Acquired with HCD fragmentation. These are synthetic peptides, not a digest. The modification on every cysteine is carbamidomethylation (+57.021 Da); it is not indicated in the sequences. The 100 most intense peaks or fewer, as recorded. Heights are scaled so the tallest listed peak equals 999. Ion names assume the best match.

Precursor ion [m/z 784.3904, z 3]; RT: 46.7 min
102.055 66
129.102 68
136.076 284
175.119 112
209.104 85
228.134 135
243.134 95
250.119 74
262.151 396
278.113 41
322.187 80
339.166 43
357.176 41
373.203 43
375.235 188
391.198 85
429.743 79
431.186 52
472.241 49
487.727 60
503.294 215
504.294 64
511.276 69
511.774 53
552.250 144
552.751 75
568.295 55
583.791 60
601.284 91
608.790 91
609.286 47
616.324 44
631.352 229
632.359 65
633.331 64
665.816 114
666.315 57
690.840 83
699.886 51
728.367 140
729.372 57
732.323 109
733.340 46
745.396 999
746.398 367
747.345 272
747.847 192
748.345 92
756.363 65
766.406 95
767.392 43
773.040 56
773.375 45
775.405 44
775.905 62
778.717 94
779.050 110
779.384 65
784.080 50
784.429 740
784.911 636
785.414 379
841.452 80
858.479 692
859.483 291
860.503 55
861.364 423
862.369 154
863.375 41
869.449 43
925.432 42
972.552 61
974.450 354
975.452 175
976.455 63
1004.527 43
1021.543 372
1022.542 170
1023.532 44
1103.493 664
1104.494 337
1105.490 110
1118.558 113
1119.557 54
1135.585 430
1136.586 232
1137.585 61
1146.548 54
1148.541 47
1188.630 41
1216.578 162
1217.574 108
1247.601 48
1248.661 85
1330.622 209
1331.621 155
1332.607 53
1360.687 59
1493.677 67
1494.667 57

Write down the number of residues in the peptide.
The peptide has 19 residues.

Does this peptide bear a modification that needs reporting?
No.

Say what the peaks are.
y_1+ +R 175.119, y_2+ +S 262.151, y_3+ +I 375.235, y_4+ +Q 503.294, y_5+ +Q 631.352, y_6+ +N 745.396, y_6++ 373.203, y_7+ +L 858.479, y_7++ 429.743, y_8+ +Y 1021.543, y_8++ 511.276, y_9+ +N 1135.585, y_9++ 568.295, y_10+ +I 1248.661, b_4+ 472.241, b_5+ +E 601.284, b_6+ +M 732.323, b_7+ +E 861.364, b_7++ 431.186, b_8+ +I 974.450, b_8++ 487.727, b_9+ +E 1103.493, b_9++ 552.250, b_10+ +I 1216.578, b_10++ 608.790, b_11+ +N 1330.622, b_11++ 665.816, b_12+ +Y 1493.677, b_12++ 747.345, y_6-NH3+ 728.367, y_7-NH3+ 841.452, y_9-NH3+ 1118.558, y_10-NH3++ 616.324, y_11-NH3+ 1360.687, precursor-NH3+++ 778.717, internal IN 228.134, internal EI 243.134, internal NY-CO 250.119, internal NY 278.113, internal EIN-H2O 339.166, internal EIN 357.176, internal INY 391.198, imm. E 102.055, imm. Y 136.076, y_4+ M+1 504.294, y_8++ M+1 511.774, b_9++ M+1 552.751, y_5+ M+1 632.359, b_11++ M+1 666.315, y_6-NH3+ M+1 729.372, y_6+ M+1 746.398, b_12++ M+1 747.847, b_12++ M+2 748.345, precursor-NH3+++ M+1 779.050, precursor-NH3+++ M+2 779.384, y_7+ M+1 859.483, b_7+ M+1 862.369, b_7+ M+2 863.375, b_8+ M+1 975.452, b_8+ M+2 976.455, y_8+ M+1 1022.542, b_9+ M+1 1104.494, b_9+ M+2 1105.490, y_9-NH3+ M+1 1119.557, y_9+ M+1 1136.586, y_9+ M+2 1137.585, b_10+ M+1 1217.574, b_11+ M+1 1331.621, b_12+ M+1 1494.667

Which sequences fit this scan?
KEVDEMEIEINYLNQQISR (prob. 0.99)

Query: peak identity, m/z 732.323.
m/z 732.323 is labelled b_6+, which refers to the first 6 residues (KEVDEM), charge 1+.

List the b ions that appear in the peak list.
b4, b5, b6, b7, b8, b9, b10, b11 and b12.

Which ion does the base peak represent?
Peak m/z 745.396 -> y_6+: the last 6 residues (NQQISR), charge 1+.